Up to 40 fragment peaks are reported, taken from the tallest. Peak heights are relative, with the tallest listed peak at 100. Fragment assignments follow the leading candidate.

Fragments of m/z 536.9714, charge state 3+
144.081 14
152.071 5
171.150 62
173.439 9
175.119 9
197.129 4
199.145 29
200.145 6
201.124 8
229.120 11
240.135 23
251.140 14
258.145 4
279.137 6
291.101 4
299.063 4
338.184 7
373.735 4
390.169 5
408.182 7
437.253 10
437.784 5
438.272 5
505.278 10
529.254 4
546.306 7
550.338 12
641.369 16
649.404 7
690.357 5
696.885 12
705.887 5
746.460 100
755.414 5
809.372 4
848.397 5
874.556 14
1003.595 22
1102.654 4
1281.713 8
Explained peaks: no assignments
Best hit: none found
Neutral mass: 1607.892 Da

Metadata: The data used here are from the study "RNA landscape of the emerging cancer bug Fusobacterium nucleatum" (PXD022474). The sample material stems from Fusobacterium nucleatum subsp. nucleatum ATCC 23726. Enzymatic digestion was performed using trypsin. Fragmentation: HCD; instrument: Orbitrap Fusion.